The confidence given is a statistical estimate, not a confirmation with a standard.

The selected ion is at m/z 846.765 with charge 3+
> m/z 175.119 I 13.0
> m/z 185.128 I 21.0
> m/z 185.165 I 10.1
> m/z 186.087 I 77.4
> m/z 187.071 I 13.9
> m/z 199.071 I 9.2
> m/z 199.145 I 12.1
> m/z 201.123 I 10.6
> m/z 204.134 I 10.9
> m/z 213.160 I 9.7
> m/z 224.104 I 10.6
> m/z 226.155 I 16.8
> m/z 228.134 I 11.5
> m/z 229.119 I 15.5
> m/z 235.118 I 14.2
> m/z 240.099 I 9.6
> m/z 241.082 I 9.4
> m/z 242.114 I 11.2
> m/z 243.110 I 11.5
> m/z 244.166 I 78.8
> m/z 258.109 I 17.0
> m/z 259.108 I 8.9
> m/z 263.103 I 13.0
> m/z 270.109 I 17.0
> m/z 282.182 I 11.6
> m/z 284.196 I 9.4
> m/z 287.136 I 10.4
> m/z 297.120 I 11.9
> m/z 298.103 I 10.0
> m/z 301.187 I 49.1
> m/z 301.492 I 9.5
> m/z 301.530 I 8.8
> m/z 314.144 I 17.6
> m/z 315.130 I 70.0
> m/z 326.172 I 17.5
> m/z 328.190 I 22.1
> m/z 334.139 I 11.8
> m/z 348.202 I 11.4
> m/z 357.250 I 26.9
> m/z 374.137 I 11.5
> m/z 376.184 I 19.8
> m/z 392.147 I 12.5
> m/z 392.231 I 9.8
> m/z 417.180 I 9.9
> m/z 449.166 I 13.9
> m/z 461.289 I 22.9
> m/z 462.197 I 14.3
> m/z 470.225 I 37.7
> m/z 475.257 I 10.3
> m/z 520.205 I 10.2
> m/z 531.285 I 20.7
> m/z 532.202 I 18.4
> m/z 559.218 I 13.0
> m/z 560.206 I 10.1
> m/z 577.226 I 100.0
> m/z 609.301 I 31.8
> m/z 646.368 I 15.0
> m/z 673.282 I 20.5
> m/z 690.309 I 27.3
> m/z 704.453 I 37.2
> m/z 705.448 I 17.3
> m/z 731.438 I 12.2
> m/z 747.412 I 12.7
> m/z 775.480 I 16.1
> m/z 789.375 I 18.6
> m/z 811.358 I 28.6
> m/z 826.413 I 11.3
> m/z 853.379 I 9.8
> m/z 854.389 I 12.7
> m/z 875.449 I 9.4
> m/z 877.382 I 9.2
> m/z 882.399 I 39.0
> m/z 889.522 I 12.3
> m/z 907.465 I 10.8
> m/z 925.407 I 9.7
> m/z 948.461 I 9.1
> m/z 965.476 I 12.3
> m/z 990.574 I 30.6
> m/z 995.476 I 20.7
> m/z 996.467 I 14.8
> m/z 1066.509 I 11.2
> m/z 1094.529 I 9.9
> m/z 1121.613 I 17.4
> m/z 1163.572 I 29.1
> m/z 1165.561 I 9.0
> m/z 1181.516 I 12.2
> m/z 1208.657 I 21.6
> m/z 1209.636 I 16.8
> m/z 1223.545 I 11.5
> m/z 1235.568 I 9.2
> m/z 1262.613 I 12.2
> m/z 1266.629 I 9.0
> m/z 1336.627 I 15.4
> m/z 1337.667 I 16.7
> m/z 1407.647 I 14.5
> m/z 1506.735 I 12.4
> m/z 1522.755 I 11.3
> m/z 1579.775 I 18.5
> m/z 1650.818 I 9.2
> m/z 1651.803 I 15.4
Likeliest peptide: [+57.0215]-AGEFDIVVAGGQESMTNAPHLLPK
Assignment confidence: 0.70
Also possible: -
Observed mass: 2537.273 Da
Peak assignments:
244.166,y2
357.250,y3
704.453,y6
775.480,y7
889.522,y8
990.574,y9
1121.613,y10
1208.657,y11
1337.667,y12
1522.755,y14
1579.775,y15
1650.818,y16
875.449,y17++
186.087,b2
315.130,b3
462.197,b4
577.226,b5
690.309,b6
789.375,b7
226.155,y2-H2O
297.120,b3-H2O
559.218,b5-H2O
287.136,a3
228.134,VAG internal
243.110,GGQ internal
314.144,AGGQ internal
334.139,GEF internal
348.202,PHL internal
374.137,EFD-H2O internal
376.184,FDI internal
392.147,EFD internal
449.166,GEFD internal
461.289,PHLL internal
475.257,FDIV internal

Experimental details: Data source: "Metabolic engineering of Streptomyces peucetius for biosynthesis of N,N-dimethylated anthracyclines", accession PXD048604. Organism(s): Streptomyces peucetius subsp. caesius. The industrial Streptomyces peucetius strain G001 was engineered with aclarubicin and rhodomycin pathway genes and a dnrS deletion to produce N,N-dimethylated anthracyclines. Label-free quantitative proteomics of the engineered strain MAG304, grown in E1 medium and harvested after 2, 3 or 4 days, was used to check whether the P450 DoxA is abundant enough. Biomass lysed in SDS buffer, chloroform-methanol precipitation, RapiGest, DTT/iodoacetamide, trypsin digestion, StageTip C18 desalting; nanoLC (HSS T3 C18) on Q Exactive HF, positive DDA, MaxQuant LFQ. The protein sample was treated with trypsin for digestion. The peptide ions were fragmented by HCD; the mass spectrometer was Q Exactive HF.